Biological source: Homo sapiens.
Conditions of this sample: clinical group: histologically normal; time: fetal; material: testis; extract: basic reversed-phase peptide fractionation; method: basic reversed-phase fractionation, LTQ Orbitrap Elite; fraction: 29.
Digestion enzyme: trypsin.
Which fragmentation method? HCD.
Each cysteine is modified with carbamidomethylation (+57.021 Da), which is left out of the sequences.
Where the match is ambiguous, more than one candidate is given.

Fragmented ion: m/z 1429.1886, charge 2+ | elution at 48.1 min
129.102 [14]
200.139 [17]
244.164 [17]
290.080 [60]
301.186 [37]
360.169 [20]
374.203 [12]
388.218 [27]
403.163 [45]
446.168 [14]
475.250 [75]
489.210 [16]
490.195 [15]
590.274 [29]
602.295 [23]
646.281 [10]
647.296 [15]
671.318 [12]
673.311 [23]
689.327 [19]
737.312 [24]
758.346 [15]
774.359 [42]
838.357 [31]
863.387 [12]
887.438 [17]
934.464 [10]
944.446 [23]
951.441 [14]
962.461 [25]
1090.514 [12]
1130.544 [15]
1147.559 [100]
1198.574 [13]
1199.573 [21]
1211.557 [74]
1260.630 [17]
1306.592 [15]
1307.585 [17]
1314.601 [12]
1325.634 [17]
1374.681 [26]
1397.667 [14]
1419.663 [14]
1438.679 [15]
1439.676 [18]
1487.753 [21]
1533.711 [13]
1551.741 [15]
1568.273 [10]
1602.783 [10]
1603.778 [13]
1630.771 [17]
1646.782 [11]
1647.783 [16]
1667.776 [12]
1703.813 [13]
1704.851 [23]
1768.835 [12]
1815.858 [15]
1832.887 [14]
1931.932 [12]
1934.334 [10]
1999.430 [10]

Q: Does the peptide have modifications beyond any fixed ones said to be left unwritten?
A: Yes, this peptide carries oxidation on M20.

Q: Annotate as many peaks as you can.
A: y2 +PK (244.164), y3 +G (301.186), y4 +S (388.218), y5 +S (475.250), y6 +D (590.274), y7 +M[+15.9949] (737.312), y8 +T (838.357), y9 +L (951.441), y11 +PY (1211.557), y13 +NL (1438.679), b2 +AK (200.139), b3 +C (360.169), b4 +E (489.210), b5 +L (602.295), b6 +S (689.327), b8 +SS (863.387), b9 +V (962.461), b10 +Q (1090.514), b12 +TD (1306.592), b13 +I (1419.663), b14 +N (1533.711), b15 +L (1646.782), b24++ (1307.585), y1-H2O (129.102), y7-CH4SO (673.311), y8-CH4SO (774.359), y9-CH4SO (887.438), y11-CH4SO (1147.559), y13-CH4SO (1374.681), b6-H2O (671.318), b7-H2O (758.346), b9-H2O (944.446), a9 (934.464), internal-CE (290.080), internal-CEL (403.163), internal-CELS (490.195), y13 13C (1439.676), b15 13C (1647.783)

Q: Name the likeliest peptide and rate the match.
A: AKCELSSSVQTDINLPYLTM[+15.9949]DSSGPK (prob. 99%)